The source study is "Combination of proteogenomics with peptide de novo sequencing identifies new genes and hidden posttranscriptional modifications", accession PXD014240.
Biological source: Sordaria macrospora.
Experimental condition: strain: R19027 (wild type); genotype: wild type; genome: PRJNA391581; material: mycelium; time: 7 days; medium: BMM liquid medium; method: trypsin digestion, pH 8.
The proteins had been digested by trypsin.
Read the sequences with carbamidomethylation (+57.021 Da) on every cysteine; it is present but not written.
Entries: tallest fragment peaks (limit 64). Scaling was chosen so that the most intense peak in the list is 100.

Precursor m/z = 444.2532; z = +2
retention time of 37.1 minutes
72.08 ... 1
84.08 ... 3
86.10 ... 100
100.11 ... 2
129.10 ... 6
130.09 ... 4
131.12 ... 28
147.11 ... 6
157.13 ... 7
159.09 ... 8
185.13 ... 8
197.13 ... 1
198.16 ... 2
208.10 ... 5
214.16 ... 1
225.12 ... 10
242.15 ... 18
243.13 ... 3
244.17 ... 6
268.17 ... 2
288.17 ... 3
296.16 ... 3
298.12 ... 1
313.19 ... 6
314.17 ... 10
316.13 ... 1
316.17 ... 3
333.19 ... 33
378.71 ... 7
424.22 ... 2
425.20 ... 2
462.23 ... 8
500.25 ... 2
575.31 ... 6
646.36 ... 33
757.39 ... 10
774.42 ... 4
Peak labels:
ion	m/z
y1 +K	147.11
y2 +W	333.19
y3 +E	462.23
y4 +I	575.31
y5 +A	646.36
y6 +Q	774.42
b2 +LQ	242.15
b3 +A	313.19
y1-H2O	129.10
y1-NH3	130.09
y2-NH3	316.17
y6-NH3	757.39
y6-H2O^2	378.71
b2-NH3	225.12
b3-NH3	296.16
a2	214.16
internal AI-CO	157.13
internal AI	185.13
internal IE	243.13
internal EW-H2O	298.12
internal AIE	314.17
internal EW	316.13
internal AIEW	500.25
immonium K-NH3	84.08
immonium L/I	86.10
immonium W	159.09
Hits:
- LQAIEWK (99%)
Calculated mass: 886.4913 Da; Intensity explained: 85%; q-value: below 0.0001; Protein match: allantoicase (SMACR_02497, A0A8S8ZGK0); Residues whose order the peaks leave open: none